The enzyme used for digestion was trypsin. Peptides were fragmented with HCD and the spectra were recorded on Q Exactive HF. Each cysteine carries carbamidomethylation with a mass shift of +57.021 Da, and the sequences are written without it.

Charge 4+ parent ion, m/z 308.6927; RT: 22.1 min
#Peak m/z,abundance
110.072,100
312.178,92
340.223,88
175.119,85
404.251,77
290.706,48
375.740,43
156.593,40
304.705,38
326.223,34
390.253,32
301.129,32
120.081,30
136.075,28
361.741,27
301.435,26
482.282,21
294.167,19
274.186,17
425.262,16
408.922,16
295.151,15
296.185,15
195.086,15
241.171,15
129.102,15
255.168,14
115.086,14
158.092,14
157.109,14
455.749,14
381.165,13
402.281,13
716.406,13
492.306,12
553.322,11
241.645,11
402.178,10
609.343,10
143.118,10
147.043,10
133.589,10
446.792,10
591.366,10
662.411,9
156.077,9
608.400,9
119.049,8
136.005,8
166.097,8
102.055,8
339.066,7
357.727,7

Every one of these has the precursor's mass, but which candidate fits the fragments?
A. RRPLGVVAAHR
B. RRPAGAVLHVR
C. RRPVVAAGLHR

C, i.e. RRPVVAAGLHR. For the b and y ions, the match counts are 6 for A, 3 for B and 14 for C.

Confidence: high, 99%
Matched peaks: imm H = 110.072 | y2 2+ = 156.593 | b2 2+ = 157.109 | y1-NH3 = 158.092 | y1 = 175.119 | y4 2+ = 241.645 | b4 2+ = 255.168 | y2-H2O = 294.167 | y2-NH3 = 295.151 | b2-NH3 = 296.185 | b5 2+ = 304.705 | y2 = 312.178 | b6 2+ = 340.223 | b7 2+ = 375.740 | b8 2+ = 404.251 | y3 = 425.262 | y4 = 482.282 | b4-NH3 = 492.306 | y5 = 553.322 | b5-NH3 = 591.366 | b5 = 608.400 | b6-NH3 = 662.411